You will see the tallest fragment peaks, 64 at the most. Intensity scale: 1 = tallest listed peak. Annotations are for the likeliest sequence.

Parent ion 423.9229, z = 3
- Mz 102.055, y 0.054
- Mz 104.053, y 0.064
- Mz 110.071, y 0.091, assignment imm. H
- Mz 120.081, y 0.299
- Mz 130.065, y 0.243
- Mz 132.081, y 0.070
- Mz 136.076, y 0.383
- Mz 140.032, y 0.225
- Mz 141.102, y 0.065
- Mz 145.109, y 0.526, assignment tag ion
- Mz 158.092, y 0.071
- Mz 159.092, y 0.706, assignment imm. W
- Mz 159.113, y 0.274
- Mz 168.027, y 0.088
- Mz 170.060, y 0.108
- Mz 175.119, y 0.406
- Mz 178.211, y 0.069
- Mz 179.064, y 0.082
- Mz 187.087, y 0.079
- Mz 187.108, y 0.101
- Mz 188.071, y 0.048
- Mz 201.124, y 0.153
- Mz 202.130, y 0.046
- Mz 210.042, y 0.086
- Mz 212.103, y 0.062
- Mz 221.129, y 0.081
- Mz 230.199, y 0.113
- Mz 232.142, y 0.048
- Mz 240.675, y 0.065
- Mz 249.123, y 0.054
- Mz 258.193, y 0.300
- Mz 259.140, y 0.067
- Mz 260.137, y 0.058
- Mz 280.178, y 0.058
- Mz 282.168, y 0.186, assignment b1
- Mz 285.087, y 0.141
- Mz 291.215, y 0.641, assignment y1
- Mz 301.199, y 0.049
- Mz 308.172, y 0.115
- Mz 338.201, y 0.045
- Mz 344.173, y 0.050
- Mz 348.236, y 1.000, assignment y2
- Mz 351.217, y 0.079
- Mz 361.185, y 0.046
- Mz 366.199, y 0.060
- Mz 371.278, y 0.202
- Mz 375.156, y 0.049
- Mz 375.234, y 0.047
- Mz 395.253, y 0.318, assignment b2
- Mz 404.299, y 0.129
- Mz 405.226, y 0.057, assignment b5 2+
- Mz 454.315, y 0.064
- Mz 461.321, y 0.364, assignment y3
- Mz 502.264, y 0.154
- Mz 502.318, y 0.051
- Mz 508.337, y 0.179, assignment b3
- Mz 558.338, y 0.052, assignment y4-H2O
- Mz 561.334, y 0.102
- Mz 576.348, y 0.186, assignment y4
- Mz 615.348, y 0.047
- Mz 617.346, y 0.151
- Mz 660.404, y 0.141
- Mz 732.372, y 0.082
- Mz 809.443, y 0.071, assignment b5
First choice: [iTRAQ4plex]-HLLWDLGK[iTRAQ4plex] - 99%
Modified residues: an iTRAQ 4-plex tag on the N-terminus and an iTRAQ 4-plex tag on K8; Molecular formula: C55[13C]6H96N14[15N]2O13; Calculated monoisotopic mass: 1268.7485 Da; Backbone bonds with an ion: 7 of 7; Taxon: Mus musculus

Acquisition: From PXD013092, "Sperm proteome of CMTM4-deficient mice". Origin (species): Mus musculus. Recorded for this sample: material: sperm; itraq mix: Cmtm4 knockout and wild type. Digested with trypsin. Instrument of acquisition: Q Exactive.